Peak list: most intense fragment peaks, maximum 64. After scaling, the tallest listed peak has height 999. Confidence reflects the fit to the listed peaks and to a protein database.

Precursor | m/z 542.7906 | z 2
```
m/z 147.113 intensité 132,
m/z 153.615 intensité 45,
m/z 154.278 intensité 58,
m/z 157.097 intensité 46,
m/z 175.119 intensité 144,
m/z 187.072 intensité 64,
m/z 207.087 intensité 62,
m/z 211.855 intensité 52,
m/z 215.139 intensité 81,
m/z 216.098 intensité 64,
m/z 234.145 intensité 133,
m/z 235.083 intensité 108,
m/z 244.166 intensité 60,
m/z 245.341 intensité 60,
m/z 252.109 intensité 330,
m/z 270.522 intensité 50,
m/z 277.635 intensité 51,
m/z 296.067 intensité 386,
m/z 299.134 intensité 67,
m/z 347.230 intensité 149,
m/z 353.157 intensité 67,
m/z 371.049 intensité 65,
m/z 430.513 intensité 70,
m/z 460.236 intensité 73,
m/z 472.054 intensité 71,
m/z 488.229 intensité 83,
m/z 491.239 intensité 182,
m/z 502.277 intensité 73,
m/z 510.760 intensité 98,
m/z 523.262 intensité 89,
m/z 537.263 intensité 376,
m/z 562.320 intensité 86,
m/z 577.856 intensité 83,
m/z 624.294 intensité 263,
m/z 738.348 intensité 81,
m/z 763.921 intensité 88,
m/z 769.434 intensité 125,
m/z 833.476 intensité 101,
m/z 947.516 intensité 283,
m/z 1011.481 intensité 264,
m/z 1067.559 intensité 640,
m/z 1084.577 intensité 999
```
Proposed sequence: HNTAVSQLSK
Assignment confidence: 0.99
Mods: none | Error: -0.6 ppm | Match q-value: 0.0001
Fragment matches: {"y1": 147.113, "y2": 234.145, "b2-NH3": 235.083, "b2": 252.109, "y3": 347.230, "b3": 353.157, "b5": 523.262, "y5": 562.320, "b7": 738.348, "y8": 833.476, "y9": 947.516, "precursor": 1084.577}

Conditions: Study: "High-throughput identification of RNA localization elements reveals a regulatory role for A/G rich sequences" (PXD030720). Species: Mus musculus. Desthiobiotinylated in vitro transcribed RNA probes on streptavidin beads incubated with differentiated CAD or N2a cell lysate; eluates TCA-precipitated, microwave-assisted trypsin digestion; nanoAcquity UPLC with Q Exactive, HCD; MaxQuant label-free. The sample: material: RNA pull-down eluate from differentiated neuronal cell lysate; extract: desthiobiotinylated RNA affinity purification. For digestion, trypsin was used. MS used: Q Exactive HF. Fragment m/z values are singly charged equivalents where a charge could be assigned, and as recorded otherwise.